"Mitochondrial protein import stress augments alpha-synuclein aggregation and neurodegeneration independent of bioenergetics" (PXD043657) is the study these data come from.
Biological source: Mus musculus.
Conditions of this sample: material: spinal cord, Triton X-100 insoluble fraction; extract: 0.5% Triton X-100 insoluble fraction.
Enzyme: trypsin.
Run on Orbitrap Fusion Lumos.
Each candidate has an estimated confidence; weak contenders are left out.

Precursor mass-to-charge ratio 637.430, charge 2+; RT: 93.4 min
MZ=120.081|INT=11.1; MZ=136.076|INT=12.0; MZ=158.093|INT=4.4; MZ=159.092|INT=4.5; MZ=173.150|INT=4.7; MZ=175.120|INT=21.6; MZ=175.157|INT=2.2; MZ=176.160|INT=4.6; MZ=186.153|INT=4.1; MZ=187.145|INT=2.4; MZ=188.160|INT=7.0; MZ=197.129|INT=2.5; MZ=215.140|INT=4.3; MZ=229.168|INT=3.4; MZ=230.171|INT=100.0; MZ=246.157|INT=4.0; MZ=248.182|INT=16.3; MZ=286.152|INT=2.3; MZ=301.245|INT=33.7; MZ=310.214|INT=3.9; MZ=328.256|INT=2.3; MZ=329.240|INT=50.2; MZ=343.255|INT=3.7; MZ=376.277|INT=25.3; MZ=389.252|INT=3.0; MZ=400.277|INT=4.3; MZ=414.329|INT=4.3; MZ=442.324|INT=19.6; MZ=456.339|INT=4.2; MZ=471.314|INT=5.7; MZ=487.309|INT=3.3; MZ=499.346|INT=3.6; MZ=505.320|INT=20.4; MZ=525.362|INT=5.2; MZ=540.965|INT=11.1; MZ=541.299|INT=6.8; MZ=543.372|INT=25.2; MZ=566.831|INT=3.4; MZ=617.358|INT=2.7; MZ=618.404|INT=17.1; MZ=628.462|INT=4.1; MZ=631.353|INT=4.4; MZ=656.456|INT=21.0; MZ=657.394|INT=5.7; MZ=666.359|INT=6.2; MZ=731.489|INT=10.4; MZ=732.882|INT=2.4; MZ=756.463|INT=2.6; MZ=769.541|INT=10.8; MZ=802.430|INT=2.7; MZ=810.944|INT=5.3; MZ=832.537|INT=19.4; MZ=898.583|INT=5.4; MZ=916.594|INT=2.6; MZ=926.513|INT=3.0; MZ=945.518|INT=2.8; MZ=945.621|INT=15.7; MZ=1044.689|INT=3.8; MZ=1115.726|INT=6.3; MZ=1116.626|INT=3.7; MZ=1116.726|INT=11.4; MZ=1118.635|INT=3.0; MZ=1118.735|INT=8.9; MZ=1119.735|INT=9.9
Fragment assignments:
376.277	y(1) +K[TMT6plex]
505.320	y(2) +E
618.404	y(3) +I
731.489	y(4) +L
832.537	y(5) +T
945.621	y(6) +I
329.240	b(1) +[TMT6plex]-V
442.324	b(2) +I
543.372	b(3) +T
656.456	b(4) +L
769.541	b(5) +I
898.583	b(6) +E
487.309	y(2)-H2O
525.362	b(3)-H2O
301.245	a(1)
414.329	a(2)
628.462	a(4)
187.145	internal IT-CO
197.129	internal IT-H2O
215.140	internal IT
230.171	intact tag
Candidate: [TMT6plex]-VITLIEK[TMT6plex] (confidence 50%); or [TMT6plex]-VLTLIEK[TMT6plex] (confidence 50%)